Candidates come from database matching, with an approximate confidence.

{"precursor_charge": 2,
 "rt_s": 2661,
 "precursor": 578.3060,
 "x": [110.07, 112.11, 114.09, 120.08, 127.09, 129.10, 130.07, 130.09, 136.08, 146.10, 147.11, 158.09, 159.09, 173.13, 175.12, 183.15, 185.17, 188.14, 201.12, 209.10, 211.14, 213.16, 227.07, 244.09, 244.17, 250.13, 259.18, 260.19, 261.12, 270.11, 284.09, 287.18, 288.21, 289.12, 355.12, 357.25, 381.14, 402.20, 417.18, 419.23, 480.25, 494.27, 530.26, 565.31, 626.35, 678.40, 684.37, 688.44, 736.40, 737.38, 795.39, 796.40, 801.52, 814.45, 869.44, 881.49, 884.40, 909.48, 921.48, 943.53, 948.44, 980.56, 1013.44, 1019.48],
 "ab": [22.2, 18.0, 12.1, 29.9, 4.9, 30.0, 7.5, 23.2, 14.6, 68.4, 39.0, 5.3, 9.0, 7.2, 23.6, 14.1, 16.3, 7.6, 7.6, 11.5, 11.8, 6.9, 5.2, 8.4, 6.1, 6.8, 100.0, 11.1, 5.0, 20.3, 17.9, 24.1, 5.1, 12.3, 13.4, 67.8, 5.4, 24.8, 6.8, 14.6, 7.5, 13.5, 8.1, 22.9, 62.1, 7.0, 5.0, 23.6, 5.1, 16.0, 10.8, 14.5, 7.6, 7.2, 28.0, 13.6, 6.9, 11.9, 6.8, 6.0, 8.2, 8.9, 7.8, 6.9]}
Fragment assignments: a1 (112.11), F immonium (120.08), y1-H2O (129.10), y1-NH3 (130.09), y1 (147.11), int PL-CO (183.15), int PL (211.14), int DQ (244.09), a2 (259.18), int PGD (270.11), b2 (287.18), y3 (357.25), b3 (402.20), int PGDPL (480.25), b4 (530.26), y6 (626.35), y7-H2O (736.40), y7-NH3 (737.38), y8 (869.44)
Assignment: [Delta:H(2)C(2)]-LFDQPGDPLK - 85%
Modified residues: an acetaldehyde adduct on the N-terminus
Theoretical neutral mass: 1154.5972 Da
Precursor mass error: +0.2 ppm
Intensity explained: 51%
Bonds covered: 5 of 9
Observed mass: 1154.597 Da

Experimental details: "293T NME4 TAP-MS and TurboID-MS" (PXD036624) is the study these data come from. The sample is from Homo sapiens. Sample conditions: strain: HEK293T; material: cells; treatment: bait: NME4. Protease: trypsin. Mass spectrometer Q Exactive HF, fragmentation HCD.